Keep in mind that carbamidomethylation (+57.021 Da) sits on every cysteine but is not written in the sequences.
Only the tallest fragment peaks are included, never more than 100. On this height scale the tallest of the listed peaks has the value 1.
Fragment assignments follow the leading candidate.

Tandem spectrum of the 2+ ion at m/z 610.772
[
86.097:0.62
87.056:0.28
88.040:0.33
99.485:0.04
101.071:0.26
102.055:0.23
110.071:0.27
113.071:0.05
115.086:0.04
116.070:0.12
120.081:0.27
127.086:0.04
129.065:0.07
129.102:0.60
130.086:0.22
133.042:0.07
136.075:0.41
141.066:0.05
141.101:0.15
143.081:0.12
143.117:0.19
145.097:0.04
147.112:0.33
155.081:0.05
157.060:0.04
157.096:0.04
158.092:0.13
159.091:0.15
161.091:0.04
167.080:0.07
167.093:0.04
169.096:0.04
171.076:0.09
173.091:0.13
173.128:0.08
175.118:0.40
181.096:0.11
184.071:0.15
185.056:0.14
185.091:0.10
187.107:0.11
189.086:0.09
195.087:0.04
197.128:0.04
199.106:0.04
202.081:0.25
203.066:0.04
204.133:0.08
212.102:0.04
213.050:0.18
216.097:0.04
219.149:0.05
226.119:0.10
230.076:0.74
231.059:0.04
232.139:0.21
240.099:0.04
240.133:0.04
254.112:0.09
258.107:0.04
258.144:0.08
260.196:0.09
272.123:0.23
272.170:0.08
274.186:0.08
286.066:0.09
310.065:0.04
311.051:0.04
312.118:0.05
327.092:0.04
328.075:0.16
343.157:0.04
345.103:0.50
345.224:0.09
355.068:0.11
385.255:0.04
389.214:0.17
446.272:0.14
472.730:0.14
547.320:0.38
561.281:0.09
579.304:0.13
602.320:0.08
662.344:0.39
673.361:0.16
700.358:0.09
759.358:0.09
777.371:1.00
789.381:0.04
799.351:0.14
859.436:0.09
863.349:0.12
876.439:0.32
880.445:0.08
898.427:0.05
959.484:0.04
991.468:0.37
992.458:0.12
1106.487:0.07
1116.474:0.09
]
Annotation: y1 at 175.118, y2 at 232.139, y3 at 345.224, y4 at 446.272, y5 at 547.320, y6 at 662.344, y7 at 777.371, y8 at 876.439, y9 at 991.468, y10 at 1106.487, b2 at 230.076, b3 at 345.103, y1-NH3 at 158.092, y7-H2O at 759.358, b2-NH3 at 213.050, b3-H2O at 327.092, b3-NH3 at 328.075, a1 at 87.056, a2 at 202.081, internal-DD-CO at 203.066, internal-DD at 231.059, imm. L/I at 86.097, imm. D at 88.040
Proposed peptides:
#1 NDDVDDTTLGR - 0.99
Modified residues: none; Backbone bonds with an ion: 10 of 10; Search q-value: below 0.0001; Protein: eIF3a PCI domain-containing protein (PTTT1_LOCUS14259, A0A8J9S3E1)

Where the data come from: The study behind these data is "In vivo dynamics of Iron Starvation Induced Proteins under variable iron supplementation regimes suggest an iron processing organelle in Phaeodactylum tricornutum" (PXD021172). The sample originates from Phaeodactylum tricornutum. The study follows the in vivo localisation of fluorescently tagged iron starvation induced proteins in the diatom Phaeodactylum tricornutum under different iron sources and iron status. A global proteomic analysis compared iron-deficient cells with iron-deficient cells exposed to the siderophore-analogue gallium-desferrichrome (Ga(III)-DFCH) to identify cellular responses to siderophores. The sample: material: cells. The protease here was trypsin. The instrument used was Q Exactive Plus.